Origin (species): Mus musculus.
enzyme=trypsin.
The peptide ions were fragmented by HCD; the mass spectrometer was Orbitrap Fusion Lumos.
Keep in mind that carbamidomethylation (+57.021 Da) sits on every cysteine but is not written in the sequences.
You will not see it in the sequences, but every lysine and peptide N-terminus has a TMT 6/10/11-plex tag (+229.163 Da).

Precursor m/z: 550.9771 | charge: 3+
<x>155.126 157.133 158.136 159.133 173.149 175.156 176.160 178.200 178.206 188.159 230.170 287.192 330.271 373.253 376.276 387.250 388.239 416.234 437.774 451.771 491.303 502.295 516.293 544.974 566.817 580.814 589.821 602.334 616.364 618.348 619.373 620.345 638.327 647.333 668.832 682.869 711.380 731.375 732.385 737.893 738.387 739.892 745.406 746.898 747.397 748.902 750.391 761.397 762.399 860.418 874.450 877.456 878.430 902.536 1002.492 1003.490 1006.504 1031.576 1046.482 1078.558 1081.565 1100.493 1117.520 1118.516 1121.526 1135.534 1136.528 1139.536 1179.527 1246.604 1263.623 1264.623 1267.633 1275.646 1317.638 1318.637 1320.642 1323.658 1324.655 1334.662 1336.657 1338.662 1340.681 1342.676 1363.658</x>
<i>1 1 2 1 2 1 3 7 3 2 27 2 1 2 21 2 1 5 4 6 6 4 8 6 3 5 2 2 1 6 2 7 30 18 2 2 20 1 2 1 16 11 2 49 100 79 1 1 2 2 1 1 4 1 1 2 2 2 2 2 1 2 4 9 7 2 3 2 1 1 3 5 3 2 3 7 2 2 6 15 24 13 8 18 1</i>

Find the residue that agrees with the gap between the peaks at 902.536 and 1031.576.
The spacing of 129.040 matches glutamate (E), whose residue mass is 129.043.

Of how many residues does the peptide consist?
Residue count: 8.

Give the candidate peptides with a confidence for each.
GEKEEEDK (confidence 99%)

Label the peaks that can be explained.
y(1) at 376.276, y(2) at 491.303, y(3) at 620.345, y(5) at 878.430, y(6)²⁺ at 618.348, y(7)²⁺ at 682.869, b(1) at 287.192, b(2) at 416.234, b(3)²⁺ at 387.250, b(4) at 902.536, b(4)²⁺ at 451.771, b(5) at 1031.576, b(5)²⁺ at 516.293, b(6)²⁺ at 580.814, b(7) at 1275.646, b(7)²⁺ at 638.327, y(3)-H2O at 602.334, y(4)-H2O at 731.375, y(5)-H2O at 860.418, a(2) at 388.239, precursor-H2O³⁺ at 544.974, tag ion at 230.170